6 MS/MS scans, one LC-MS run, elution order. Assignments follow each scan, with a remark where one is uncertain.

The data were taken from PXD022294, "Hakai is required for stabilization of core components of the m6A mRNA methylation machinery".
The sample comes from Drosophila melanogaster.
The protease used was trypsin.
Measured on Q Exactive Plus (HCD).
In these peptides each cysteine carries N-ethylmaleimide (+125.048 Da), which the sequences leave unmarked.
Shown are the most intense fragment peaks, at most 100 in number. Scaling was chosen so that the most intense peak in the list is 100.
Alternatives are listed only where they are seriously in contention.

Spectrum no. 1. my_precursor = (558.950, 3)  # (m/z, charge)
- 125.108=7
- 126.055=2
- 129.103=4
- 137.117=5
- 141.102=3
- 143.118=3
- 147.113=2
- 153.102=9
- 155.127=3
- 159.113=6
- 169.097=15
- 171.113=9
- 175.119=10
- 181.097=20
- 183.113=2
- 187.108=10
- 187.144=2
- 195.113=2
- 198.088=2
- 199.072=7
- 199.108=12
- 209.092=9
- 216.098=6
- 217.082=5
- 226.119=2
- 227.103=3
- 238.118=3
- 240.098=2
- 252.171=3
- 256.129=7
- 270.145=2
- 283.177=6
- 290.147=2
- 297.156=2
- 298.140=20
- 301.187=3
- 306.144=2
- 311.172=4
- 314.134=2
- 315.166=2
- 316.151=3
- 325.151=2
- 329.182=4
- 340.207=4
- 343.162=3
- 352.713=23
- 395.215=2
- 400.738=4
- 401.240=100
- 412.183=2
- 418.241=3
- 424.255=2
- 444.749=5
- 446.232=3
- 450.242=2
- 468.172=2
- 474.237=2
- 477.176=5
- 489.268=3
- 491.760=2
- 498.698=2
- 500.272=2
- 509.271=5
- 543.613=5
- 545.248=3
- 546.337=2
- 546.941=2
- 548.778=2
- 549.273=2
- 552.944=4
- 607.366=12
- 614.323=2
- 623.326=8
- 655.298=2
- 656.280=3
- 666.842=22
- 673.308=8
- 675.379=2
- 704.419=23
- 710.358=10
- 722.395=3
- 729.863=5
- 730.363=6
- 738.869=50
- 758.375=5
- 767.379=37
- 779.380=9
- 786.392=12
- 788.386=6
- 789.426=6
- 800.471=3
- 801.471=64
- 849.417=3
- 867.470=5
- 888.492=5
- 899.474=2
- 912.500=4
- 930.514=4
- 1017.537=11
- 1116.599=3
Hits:
1. [Acetyl]-VGGSSEVEVNEKKDR | 0.80
Matched peaks:
mz,ion
175.119,y1
290.147,y2
418.241,y3
546.337,y4
675.379,y5
789.426,y6
395.215,y6++
888.492,y7
444.749,y7++
1017.537,y8
509.271,y8++
1116.599,y9
623.326,y10++
666.842,y11++
710.358,y12++
738.869,y13++
767.379,y14++
199.108,b2
256.129,b3
343.162,b4
614.323,y10-H2O++
729.863,y13-H2O++
758.375,y14-H2O++
181.097,b2-H2O
238.118,b3-H2O
325.151,b4-H2O
412.183,b5-H2O
171.113,a2
315.166,a4
552.944,parent-H2O+++
298.140,internal SEV-H2O
316.151,internal SEV
730.363,y13-H2O++ iso1

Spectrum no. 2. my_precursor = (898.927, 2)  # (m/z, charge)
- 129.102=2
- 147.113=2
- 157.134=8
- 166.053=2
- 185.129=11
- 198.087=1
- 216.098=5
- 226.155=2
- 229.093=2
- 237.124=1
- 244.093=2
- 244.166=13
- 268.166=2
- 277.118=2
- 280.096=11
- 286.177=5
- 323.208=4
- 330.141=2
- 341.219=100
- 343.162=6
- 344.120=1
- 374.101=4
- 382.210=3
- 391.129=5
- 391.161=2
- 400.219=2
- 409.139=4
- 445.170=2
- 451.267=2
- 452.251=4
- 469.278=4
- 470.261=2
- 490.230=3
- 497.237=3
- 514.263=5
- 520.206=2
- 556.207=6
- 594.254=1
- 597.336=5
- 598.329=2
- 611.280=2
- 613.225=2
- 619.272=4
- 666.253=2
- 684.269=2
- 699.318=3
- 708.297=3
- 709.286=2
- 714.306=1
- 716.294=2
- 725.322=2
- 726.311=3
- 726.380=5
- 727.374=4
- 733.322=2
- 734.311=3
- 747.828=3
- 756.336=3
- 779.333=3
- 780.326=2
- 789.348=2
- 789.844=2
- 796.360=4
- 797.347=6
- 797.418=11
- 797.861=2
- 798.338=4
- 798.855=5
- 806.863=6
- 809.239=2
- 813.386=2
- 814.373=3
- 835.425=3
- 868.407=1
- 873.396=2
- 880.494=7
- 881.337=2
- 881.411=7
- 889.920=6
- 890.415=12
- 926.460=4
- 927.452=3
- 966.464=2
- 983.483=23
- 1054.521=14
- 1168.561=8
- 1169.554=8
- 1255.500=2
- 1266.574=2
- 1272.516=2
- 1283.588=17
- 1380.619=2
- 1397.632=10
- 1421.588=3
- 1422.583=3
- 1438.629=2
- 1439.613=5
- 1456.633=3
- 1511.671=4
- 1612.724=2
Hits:
1. ALTNNN[Deamidated]NAGEAEQQPPK | 0.60
2. ALTNNNN[Deamidated]AGEAEQQPPK | 0.40
Positional isomers that this scan does not fully resolve.
Matched peaks under the best match:
mz,ion
147.113,y1
244.166,y2
341.219,y3
469.278,y4
597.336,y5
726.380,y6
797.418,y7
926.460,y8
983.483,y9
1054.521,y10
1168.561,y11
1283.588,y12
1397.632,y13
699.318,y13++
1511.671,y14
756.336,y14++
1612.724,y15
806.863,y15++
185.129,b2
286.177,b3
400.219,b4
514.263,b5
814.373,b8
1456.633,b14
129.102,y1-H2O
226.155,y2-H2O
323.208,y3-H2O
451.267,y4-H2O
452.251,y4-NH3
747.828,y14-NH3++
797.861,y15-H2O++
268.166,b3-H2O
382.210,b4-H2O
497.237,b5-NH3
611.280,b6-H2O
725.322,b7-H2O
726.311,b7-NH3
796.360,b8-H2O
797.347,b8-NH3
1438.629,b14-H2O
1439.613,b14-NH3
157.134,a2
889.920,parent-H2O++
890.415,parent-NH3++
198.087,internal TN-H2O
216.098,internal TN
229.093,internal NN
330.141,internal TNN
344.120,internal NNN[Deamidated]
445.170,internal TNNN[Deamidated]
1169.554,y11 iso1

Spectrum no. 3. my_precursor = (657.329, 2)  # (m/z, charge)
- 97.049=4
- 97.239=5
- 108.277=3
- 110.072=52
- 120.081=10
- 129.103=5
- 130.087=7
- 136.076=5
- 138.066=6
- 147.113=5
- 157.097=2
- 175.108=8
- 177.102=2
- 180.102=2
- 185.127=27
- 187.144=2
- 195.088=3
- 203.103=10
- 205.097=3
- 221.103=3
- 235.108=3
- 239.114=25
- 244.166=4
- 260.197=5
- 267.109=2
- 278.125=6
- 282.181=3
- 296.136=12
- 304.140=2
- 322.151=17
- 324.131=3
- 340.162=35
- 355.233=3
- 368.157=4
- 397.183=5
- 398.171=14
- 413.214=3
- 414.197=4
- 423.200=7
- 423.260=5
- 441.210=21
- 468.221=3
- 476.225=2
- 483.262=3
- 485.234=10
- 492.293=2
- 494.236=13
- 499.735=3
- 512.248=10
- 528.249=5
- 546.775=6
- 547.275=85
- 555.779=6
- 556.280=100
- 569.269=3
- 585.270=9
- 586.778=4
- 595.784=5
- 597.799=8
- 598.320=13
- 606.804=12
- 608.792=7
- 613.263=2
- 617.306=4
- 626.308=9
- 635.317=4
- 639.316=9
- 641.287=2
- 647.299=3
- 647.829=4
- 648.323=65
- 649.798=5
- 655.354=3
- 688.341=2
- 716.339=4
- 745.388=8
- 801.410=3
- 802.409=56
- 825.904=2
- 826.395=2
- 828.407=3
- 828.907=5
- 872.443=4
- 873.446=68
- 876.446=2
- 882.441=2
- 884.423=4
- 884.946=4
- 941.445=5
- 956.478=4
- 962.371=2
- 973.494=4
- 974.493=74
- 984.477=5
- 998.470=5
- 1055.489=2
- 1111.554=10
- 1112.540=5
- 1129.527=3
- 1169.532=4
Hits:
1. TTHTAGFLANDR[Label:13C(6)15N(4)] | 0.99
Matched peaks:
mz,ion
185.127,y1
414.197,y3
485.234,y4
598.320,y5
745.388,y6
802.409,y7
873.446,y8
974.493,y9
1111.554,y10
556.280,y10++
606.804,y11++
203.103,b2
340.162,b3
441.210,b4
512.248,b5
569.269,b6
716.339,b7
1129.527,b11
956.478,y9-H2O
547.275,y10-H2O++
597.799,y11-H2O++
322.151,b3-H2O
423.200,b4-H2O
494.236,b5-H2O
882.441,b9-H2O
175.108,a2
413.214,a4
688.341,a7
648.323,parent-H2O++
177.102,internal GF-CO
205.097,internal GF
221.103,internal TH-H2O
239.114,internal TH
110.072,imm H
120.081,imm F

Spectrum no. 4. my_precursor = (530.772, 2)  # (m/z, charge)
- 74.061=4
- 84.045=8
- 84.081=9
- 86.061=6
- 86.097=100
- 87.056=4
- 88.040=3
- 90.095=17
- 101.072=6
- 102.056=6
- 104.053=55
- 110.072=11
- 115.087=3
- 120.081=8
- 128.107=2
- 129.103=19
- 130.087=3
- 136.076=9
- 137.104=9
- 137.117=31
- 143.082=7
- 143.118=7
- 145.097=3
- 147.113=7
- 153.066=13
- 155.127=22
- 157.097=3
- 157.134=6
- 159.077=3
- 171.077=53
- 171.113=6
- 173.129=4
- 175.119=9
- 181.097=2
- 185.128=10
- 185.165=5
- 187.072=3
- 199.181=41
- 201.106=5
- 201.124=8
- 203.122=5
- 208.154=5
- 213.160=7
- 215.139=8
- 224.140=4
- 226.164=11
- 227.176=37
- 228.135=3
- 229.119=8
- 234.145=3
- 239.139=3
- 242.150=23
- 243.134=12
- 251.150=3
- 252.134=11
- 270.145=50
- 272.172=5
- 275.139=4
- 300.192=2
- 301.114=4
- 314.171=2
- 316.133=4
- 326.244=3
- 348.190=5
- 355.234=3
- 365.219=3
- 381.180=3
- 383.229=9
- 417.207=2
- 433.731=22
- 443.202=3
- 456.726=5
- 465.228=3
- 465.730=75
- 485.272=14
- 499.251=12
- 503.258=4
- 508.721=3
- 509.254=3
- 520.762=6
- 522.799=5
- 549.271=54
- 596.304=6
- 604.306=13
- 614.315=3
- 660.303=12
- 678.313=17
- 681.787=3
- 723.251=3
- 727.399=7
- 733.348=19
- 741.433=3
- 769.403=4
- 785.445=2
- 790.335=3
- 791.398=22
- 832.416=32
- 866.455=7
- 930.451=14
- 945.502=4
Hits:
1. [Acetyl]-AGVLEPAM[Oxidation]SK | 0.70
Matched peaks:
mz,ion
147.113,y1
234.145,y2
381.180,y3
549.271,y5
275.139,y5++
678.313,y6
791.398,y7
171.077,b2
270.145,b3
383.229,b4
129.103,y1-H2O
130.087,y1-NH3
485.272,y5-CH4SO
614.315,y6-CH4SO
660.303,y6-H2O
727.399,y7-CH4SO
465.730,y9-NH3++
153.066,b2-H2O
252.134,b3-H2O
365.219,b4-H2O
86.061,a1
143.082,a2
242.150,a3
355.234,a4
157.097,internal GV
185.165,internal VL-CO
213.160,internal VL
215.139,internal LE-CO
243.134,internal LE
316.133,internal PAM[Oxidation]
84.045,imm E-H2O
84.081,imm K-NH3
86.097,imm L/I
102.056,imm E
104.053,imm M

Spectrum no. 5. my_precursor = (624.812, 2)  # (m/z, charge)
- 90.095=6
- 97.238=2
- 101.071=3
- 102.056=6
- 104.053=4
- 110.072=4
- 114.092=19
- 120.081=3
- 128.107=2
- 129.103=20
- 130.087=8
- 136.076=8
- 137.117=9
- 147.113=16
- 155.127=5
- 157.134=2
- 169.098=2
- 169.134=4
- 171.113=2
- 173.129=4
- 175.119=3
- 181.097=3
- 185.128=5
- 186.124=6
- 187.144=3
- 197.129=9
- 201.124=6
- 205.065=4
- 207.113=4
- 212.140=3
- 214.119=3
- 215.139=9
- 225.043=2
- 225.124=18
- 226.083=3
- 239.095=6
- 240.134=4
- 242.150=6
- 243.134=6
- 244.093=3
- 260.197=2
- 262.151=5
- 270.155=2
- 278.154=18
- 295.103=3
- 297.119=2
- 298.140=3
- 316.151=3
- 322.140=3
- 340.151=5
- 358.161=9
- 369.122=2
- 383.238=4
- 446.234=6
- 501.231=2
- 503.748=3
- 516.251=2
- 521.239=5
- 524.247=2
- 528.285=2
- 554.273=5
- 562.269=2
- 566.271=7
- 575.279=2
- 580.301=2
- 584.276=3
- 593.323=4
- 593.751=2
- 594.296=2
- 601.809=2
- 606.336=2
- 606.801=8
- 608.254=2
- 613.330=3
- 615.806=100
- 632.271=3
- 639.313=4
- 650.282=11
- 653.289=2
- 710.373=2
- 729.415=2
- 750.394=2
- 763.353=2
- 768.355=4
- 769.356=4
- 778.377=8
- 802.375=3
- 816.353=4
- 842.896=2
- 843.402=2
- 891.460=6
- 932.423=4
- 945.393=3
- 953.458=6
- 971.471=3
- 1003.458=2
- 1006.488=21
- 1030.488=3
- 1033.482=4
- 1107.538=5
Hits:
1. [Acetyl]-VTDLKENEMK | 0.85
Matched peaks:
mz,ion
147.113,y1
278.154,y2
521.239,y4
650.282,y5
778.377,y6
891.460,y7
446.234,y7++
1006.488,y8
503.748,y8++
1107.538,y9
554.273,y9++
243.134,b2
358.161,b3
971.471,b8
129.103,y1-H2O
130.087,y1-NH3
632.271,y5-H2O
225.124,b2-H2O
340.151,b3-H2O
710.373,b6-H2O
953.458,b8-H2O
114.092,a1
215.139,a2
615.806,parent-H2O++
226.083,internal EN-H2O
244.093,internal EN
501.231,internal KENE
102.056,imm E
104.053,imm M

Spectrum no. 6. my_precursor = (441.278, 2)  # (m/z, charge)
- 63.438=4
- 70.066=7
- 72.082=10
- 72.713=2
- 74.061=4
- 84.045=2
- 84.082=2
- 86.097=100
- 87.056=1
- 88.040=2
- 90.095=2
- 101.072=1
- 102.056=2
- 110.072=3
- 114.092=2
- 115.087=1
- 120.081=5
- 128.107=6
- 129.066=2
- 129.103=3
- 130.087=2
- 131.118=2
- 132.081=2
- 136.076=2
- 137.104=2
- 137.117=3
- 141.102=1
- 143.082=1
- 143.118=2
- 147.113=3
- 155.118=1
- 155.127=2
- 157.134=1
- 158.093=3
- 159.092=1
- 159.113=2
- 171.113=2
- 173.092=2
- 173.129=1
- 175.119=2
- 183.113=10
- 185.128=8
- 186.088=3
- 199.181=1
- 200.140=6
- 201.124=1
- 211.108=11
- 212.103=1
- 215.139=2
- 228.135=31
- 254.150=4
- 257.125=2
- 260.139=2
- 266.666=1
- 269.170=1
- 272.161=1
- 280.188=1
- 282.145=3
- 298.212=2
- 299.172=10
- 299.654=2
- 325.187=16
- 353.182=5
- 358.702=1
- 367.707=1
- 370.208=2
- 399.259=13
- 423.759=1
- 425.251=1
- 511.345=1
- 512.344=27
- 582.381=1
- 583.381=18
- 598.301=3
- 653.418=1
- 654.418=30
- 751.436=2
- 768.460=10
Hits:
1. LNAALTIR[Label:13C(6)15N(4)] | 0.99
Matched peaks:
mz,ion
185.128,y1
298.212,y2
399.259,y3
512.344,y4
583.381,y5
654.418,y6
768.460,y7
228.135,b2
299.172,b3
370.208,b4
751.436,y7-NH3
211.108,b2-NH3
282.145,b3-NH3
353.182,b4-NH3
200.140,a2
115.087,internal AA-CO
143.082,internal AA
158.093,internal NA-CO
186.088,internal NA
215.139,internal LT
257.125,internal NAA
74.061,imm T
86.097,imm L/I
87.056,imm N